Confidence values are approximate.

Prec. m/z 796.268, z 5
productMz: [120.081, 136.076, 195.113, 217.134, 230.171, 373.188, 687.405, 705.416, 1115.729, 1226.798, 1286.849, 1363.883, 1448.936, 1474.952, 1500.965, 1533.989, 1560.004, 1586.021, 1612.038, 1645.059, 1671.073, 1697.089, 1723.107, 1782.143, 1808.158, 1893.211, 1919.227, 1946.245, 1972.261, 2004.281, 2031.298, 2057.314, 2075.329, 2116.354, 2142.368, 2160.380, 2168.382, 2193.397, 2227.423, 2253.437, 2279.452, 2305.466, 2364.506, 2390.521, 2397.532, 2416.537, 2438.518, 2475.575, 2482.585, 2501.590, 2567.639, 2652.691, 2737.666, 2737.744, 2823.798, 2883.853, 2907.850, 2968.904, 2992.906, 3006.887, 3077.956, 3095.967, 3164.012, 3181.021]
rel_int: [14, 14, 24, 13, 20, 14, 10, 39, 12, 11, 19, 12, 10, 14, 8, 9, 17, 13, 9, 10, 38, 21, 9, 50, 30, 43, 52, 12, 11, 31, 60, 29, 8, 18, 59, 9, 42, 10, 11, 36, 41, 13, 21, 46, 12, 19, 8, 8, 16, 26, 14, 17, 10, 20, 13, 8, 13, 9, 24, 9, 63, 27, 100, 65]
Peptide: (+229.16)-FLSQPFQVAEVFTGHM(+15.99)GK(+229.16)LVPLK(+229.16)ETIK(+229.16), probability 60%
Fragment matches:
  120.081 Imm-F
  230.171 whole tag
  687.405 b4-H2O
  705.416 b4
  1286.849 y7
  2438.518 y16-CH4SO
  2737.666 y19-CH4SO

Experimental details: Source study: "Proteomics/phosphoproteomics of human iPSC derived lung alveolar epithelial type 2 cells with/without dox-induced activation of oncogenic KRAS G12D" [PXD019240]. The sample was sourced from Homo sapiens. The digesting enzyme was trypsin. The measurements were made on Q Exactive HF-X. Fragments with a clear isotope pattern were recalculated as singly charged ions.